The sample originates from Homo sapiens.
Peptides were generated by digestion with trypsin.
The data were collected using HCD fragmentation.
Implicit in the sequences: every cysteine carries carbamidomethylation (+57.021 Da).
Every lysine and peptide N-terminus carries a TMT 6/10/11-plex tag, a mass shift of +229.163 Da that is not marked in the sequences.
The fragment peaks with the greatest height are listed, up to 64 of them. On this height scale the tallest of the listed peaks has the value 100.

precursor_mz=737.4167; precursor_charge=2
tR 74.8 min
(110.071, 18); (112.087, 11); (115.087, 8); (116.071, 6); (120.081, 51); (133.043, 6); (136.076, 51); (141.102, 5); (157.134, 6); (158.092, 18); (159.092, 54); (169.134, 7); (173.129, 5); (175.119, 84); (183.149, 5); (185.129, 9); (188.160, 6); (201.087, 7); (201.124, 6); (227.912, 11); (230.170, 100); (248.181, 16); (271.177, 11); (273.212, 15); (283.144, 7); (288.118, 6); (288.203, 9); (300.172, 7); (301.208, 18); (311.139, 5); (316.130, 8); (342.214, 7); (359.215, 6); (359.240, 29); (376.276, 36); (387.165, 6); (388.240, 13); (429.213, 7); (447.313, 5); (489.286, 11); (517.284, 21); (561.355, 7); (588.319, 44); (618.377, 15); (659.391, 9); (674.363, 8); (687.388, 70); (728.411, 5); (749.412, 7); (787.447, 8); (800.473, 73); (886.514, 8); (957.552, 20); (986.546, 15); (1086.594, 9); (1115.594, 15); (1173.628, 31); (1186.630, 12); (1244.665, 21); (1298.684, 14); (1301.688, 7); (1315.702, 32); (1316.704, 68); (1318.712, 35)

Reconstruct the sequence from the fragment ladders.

With a charge of 2+, the precursor at m/z 737.4167 amounts to 1472.819 Da as a neutral molecule.

y ladder as read from the C-terminus, with water plus a proton (19.018) as the base:
y1 175.119: +156.101 = R
y2 288.203: +113.084 = L/I
y3 359.240: +71.037 = A
y5 674.363: +315.123 = a mass that would fit E + W
y6 787.447: +113.084 = L/I
y7 886.514: +99.067 = V
y8 957.552: +71.038 = A
y9 1086.594: +129.042 = E
y10 1173.628: +87.034 = S
Between the last y ion and the whole peptide (MH+): 300.20 = A with the terminal +229.16

b series, read from the N-terminus, beginning at a proton (1.007):
b1 301.208: +300.201 = A with the terminal +229.16
b2 388.240: +87.032 = S
b3 517.284: +129.044 = E
b4 588.319: +71.035 = A
b5 687.388: +99.069 = V
b6 800.473: +113.085 = L/I
b7 986.546: +186.073 = W
b8 1115.594: +129.048 = E
b9 1186.630: +71.036 = A
The gap from the last b ion to the whole peptide (MH+, less water) is 269.19, which corresponds to a mass that would fit L/I + R

So the match is ASEAVLWEALR, and its mass works out to 1472.819 Da. The ladders do not distinguish L from I.

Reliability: 99%
Peak annotations:
112.09  imm. R-NH3
157.13  int AL-CO
158.09  y1-NH3
159.09  imm. W
175.12  y1
185.13  int AL
201.09  int EA
230.17  cleaved tag
271.18  y2-NH3
273.21  a1
288.12  int SEA
288.20  y2
300.17  int LW
301.21  b1
316.13  int WE
342.21  y3-NH3
359.24  y3
387.17  int WEA
388.24  b2
429.21  int LWE
489.29  a3
517.28  b3
588.32  b4
659.39  a5
674.36  y5
687.39  b5
728.41  p-H2O++
787.45  y6
800.47  b6
886.51  y7
957.55  y8
986.55  b7
1086.59  y9
1115.59  b8
1173.63  y10
1186.63  b9